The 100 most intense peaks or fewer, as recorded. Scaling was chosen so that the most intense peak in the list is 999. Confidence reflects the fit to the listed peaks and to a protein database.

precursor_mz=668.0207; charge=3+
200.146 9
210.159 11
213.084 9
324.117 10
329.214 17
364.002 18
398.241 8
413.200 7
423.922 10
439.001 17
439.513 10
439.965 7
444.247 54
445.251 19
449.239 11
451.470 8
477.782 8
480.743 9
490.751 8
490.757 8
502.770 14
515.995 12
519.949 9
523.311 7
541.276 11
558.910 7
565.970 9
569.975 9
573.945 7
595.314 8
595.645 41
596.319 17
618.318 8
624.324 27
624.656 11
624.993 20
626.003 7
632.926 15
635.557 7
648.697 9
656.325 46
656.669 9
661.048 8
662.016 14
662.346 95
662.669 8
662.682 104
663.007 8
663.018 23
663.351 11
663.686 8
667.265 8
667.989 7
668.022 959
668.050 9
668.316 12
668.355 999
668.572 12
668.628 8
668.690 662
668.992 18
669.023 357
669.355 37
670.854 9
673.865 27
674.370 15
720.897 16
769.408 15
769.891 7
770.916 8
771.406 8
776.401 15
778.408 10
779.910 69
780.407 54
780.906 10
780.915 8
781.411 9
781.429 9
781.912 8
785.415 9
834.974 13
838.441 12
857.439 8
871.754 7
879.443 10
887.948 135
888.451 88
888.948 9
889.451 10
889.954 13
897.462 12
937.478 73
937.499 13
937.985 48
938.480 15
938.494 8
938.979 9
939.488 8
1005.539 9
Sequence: KVTDPDIQTTKGRDLDSL
Confidence: 0.99
Not ruled out: none
PTMs: none
Monoisotopic mass: 2001.0378 Da
Mass error: +1.2 ppm
Matched intensity: 86%
Backbone bonds with an ion: 10 of 17
From protein: Serpin I2 (Serpini2, Q9JK88)
Protein positions: 388-405
Species: Mus musculus
Measured neutral mass: 2001.040 Da
Residues whose order the peaks leave open: P5-D6, T10-R13, L15-L18
Fragment matches: 210.159 b2-H2O, 329.214 b3, 413.200 int VTDP, 444.247 b4, 445.251 b4+i, 449.239 b8^2, 490.757 b9-H2O^2, 502.770 y9^2, 541.276 b10-H2O^2, 656.325 b6, 662.016 prec-H2O^3, 662.346 prec-NH3^3, 662.682 prec-NH3^3+i, 663.018 prec-NH3^3+2i, 663.351 prec-NH3^3+3i, 668.022 prec^3, 668.355 prec^3+i, 668.690 prec^3+2i, 669.023 prec^3+3i, 673.865 y12^2, 674.370 y12^2+i, 720.897 b13^2, 769.408 b7, 769.891 b14-NH3^2, 770.916 y14-H2O^2, 771.406 y14-NH3^2, 778.408 b14^2, 779.910 y14^2, 780.407 y14^2+i, 780.906 y14^2+2i, 780.915 y14^2+2i, 781.411 y14^2+3i, 879.443 b8-H2O, 887.948 y16^2, 888.451 y16^2+i, 888.948 y16^2+2i, 889.451 y16^2+3i, 897.462 b8, 937.478 y17^2, 937.985 y17^2+i, 938.480 y17^2+2i, 938.494 y17^2+2i, 938.979 y17^2+3i

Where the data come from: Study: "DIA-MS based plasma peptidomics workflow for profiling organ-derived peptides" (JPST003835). Species sampled: Mus musculus. Experimental condition: material: pancreas; extract: endogenous peptide extract. No protease step here; the peptides were measured undigested. Acquisition instrument: timsTOF HT.